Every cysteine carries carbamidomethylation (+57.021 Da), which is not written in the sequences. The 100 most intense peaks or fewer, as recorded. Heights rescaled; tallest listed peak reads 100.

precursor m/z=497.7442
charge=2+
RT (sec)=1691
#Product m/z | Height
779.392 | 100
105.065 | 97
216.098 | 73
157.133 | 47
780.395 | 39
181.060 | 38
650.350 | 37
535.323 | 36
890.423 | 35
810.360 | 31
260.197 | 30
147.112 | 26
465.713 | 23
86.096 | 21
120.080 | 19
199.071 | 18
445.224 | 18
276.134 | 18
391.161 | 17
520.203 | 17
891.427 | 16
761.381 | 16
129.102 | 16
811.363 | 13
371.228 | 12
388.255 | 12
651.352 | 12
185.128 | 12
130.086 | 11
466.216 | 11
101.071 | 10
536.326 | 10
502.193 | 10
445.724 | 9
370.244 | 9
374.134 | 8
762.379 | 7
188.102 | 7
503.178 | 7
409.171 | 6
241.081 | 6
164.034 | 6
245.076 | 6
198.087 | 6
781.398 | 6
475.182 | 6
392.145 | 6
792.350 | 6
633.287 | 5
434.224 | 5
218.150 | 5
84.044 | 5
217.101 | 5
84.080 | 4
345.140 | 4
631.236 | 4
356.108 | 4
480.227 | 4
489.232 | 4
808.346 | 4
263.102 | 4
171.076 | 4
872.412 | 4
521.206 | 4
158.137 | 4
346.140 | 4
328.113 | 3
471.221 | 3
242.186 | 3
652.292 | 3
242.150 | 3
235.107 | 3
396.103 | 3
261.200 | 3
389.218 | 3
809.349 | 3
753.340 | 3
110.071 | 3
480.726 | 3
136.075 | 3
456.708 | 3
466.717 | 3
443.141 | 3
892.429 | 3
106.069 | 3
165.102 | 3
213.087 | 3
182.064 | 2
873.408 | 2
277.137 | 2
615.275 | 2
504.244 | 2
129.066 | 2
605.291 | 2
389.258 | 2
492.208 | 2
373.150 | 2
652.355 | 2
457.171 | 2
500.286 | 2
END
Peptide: SQEDFQLK (prob. 99%)
Modified residues: none
Calculated monoisotopic mass: 993.4767 Da
Precursor mass error: -2.9 ppm
Matched intensity: 64%
Bonds covered: 6 of 7
Peptide ends: one end was not made by the enzyme
Order not shown by the fragments: S1-Q2
Peak assignments: imm(E-H2O) (84.044), imm(K-NH3) (84.080), imm(L/I) (86.096), imm(Q) (101.071), imm(F) (120.080), y1-H2O (129.102), y1-NH3 (130.086), y1 (147.112), a2 (188.102), b2-H2O (198.087), b2-NH3 (199.071), b2 (216.098), b2 13C (217.101), int. DF-CO (235.107), int. QL (242.150), y2-H2O (242.186), int. ED (245.076), y2 (260.197), y2 13C (261.200), int. DF (263.102), int. FQ (276.134), int. FQ 13C (277.137), b3-NH3 (328.113), b3 (345.140), y3-H2O (370.244), y3-NH3 (371.228), int. EDF-H2O (374.134), y3 (388.255), int. FQL (389.218), y3 13C (389.258), int. DFQ (391.161), int. EDF (392.145), b4-NH3 (443.141), y7-H2O++ (445.224), y7-H2O++ 13C (445.724), parent-NH3++ (489.232), int. DFQL (504.244), int. QEDF (520.203), int. QEDF 13C (521.206), y4 (535.323), y4 13C (536.326), y5 (650.350), y5 13C (651.352), y5 13C2 (652.355), y6-H2O (761.381), y6-H2O 13C (762.379), y6 (779.392), y6 13C (780.395), y6 13C2 (781.398), y7-NH3 (890.423), y7-NH3 13C (891.427), y7-NH3 13C2 (892.429)

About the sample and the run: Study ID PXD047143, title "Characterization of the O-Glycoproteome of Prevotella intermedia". The sample analysed here came from Prevotella intermedia ATCC 25611 = DSM 20706. Sample conditions: strain: ATCC 25611. The enzyme used for digestion was trypsin. Instrument | Orbitrap Fusion Lumos.